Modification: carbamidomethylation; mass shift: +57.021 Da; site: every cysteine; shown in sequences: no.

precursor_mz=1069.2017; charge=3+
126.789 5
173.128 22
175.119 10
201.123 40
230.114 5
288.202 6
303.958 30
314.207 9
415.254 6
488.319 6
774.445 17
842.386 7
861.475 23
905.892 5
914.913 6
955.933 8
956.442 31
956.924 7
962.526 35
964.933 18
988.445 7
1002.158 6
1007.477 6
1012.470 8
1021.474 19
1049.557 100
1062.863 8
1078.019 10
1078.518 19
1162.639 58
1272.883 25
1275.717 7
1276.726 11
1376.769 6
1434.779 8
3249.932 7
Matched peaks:
175.119	y1
288.202	y2
488.319	y4
774.445	y7
861.475	y8
962.526	y9
1049.557	y10
1162.639	y11
1275.717	y12
1376.769	y13
201.123	b2
314.207	b3
415.254	b4
842.386	b15^2
964.933	b18^2
1021.474	b19^2
1078.019	b20^2
905.892	b17-NH3^2
955.933	b18-H2O^2
1012.470	b19-H2O^2
173.128	a2
1062.863	precursor-NH3^3
230.114	internal TQ
956.442	b18-H2O^2 M+1
1078.518	b20^2 M+1
1276.726	y12 M+1
Suggested sequence: SLLTQKPHCEETGSDSGTLLSTSSQASLLR as its M+2 isotope [good]
Elemental formula: C132H223N39O51S; Calculated mass: 3202.5776 Da; Protein match: Rho GTPase-activating protein 21 (Arhgap21, Q6DFV3); Position in protein: 1518-1547; Order taken from the database: S1-L2, Q5-D15, S16-G17, S24-A26, S27-L28

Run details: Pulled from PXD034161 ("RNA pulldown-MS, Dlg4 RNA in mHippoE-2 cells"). Material from Mus musculus was analysed. The sample: strain: mHippoE-2; material: hippocampal cell line lysate; extract: RNA pulldown, streptavidin-agarose, biotin elution. Proteins were cut into peptides with trypsin. Spectra from Q Exactive HF.